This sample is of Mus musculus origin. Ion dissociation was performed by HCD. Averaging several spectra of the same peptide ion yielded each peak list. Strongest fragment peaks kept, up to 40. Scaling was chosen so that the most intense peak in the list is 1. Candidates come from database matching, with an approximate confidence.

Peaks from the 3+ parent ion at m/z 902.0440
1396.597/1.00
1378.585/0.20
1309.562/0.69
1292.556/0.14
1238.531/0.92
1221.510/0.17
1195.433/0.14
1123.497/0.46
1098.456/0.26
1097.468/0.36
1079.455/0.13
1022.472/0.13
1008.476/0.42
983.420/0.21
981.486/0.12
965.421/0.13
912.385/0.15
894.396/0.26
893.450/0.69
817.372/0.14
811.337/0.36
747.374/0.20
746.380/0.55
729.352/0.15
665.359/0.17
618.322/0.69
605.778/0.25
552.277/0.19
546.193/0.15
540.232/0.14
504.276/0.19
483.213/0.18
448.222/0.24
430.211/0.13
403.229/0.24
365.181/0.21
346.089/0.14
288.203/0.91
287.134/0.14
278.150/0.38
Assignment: T[Phospho]PPST[Phospho]PPATANLSADDDFQNTDLR (prob. 60%); TPPS[Phospho]T[Phospho]PPATANLSADDDFQNTDLR (prob. 20%); T[Phospho]PPS[Phospho]TPPATANLSADDDFQNTDLR (prob. 10%)
Taxon: Mus musculus
Explained peaks for the first candidate: [(1396.597, "y12"), (1238.531, "y10"), (288.203, "y2"), (893.450, "y7"), (1309.562, "y11"), (618.322, "y5"), (746.380, "y6"), (1123.497, "y9"), (1008.476, "y8"), (278.150, "b3-H3PO4"), (811.337, "b8-H3PO4"), (1097.468, "b11-H3PO4"), (1098.456, "b11-H3PO4 M+1"), (403.229, "y3"), (365.181, "b4-H3PO4"), (983.420, "b10-H3PO4"), (747.374, "y6 M+1"), (552.277, "PPATAN internal"), (504.276, "y4"), (1221.510, "y10-NH3"), (546.193, "b5-H3PO4"), (729.352, "y6-NH3"), (912.385, "b9-H3PO4"), (1292.556, "y11-NH3"), (346.089, "DDD internal"), (287.134, "TAN internal"), (1195.433, "b11"), (1022.472, "y19-NH3++")]